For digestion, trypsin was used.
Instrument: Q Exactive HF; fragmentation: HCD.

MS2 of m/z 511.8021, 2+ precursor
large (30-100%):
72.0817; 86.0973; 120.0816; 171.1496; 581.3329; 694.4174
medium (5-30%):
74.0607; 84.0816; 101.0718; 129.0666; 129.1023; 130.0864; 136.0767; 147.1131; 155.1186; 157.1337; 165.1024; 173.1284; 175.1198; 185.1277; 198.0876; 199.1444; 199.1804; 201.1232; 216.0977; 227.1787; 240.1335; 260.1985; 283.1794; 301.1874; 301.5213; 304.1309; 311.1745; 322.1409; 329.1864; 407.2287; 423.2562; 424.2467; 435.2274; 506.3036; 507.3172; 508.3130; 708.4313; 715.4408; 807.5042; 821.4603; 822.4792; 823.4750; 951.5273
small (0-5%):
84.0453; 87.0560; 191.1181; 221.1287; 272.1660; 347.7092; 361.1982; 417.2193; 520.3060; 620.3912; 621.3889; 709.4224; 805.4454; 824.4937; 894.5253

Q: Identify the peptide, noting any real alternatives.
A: AGSILASYLK
Est. probability: 99%
Alternative assignments: none found

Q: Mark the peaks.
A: 147.1131: y1, 260.1985: y2, 423.2562: y3, 581.3329: y5, 694.4174: y6, 347.7092: y6++, 807.5042: y7, 894.5253: y8, 129.0666: b2, 216.0977: b3, 329.1864: b4, 129.1023: y1-H2O, 130.0864: y1-NH3, 198.0876: b3-H2O, 311.1745: b4-H2O, 101.0718: a2, 301.1874: a4, 157.1337: internal LA-CO, 173.1284: internal SI-CO, 185.1277: internal LA, 199.1804: internal IL-CO, 201.1232: internal SI, 227.1787: internal IL, 304.1309: internal ASY-H2O, 322.1409: internal ASY, 435.2274: internal LASY, 84.0816: imm(K-NH3), 86.0973: imm(L/I), 136.0767: imm(Y)

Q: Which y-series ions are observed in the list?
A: y1, y2, y3, y5, y6, y7 and y8.

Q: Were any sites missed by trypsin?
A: Count: 0.

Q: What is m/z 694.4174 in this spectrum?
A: m/z: 694.4174 | Ion: y6 | Description: the last 6 residues (LASYLK), charge 1+